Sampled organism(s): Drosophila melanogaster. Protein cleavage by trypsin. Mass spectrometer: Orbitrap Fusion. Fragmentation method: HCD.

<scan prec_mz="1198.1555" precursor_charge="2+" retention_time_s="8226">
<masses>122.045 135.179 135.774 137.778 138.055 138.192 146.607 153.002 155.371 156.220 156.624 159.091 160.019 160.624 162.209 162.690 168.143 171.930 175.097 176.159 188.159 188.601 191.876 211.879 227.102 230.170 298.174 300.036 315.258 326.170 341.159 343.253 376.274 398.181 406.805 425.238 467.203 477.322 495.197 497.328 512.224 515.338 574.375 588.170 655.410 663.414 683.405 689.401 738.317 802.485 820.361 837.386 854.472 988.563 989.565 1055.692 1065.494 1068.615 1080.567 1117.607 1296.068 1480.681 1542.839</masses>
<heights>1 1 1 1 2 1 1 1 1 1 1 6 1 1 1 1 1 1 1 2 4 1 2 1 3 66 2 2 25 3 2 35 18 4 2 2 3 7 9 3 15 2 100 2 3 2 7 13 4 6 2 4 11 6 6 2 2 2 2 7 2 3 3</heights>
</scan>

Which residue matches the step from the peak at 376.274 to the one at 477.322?
The step is 101.048; threonine (T) has residue mass 101.048 and matches it.

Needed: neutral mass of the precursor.
M = (m/z − 1.00728) × 2 = 2394.296 Da.

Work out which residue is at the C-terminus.
K = lysine.

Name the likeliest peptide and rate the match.
(+229.16)-IPGWGNPEVVEWIDPTK(+229.16)
Probability correct: 99%

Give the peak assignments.
376.274 -> y1, 477.322 -> y2, 574.375 -> y3, 689.401 -> y4, 802.485 -> y5, 988.563 -> y6, 1117.607 -> y7, 343.253 -> b1, 497.328 -> b3, 683.405 -> b4, 854.472 -> b6, 1080.567 -> b8, 315.258 -> a1, 655.410 -> a4, 227.102 -> PE internal, 326.170 -> PEV internal, 341.159 -> PGW internal, 398.181 -> PGWG internal, 425.238 -> PEVV internal, 512.224 -> PGWGN internal, 159.091 -> imm(W), 230.170 -> cleaved tag, 989.565 -> y6 iso1

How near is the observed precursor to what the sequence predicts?
Using the theoretical m/z of 1198.1567, one obtains an error of -1.0 ppm.

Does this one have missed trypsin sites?
Count: 0.

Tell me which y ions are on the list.
y1, y2, y3, y4, y5, y6 and y7.

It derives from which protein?
LP10114p (CG18858-RA, C3KGK6), residues 127 to 143; the same sequence is also encoded elsewhere (other genes: 2).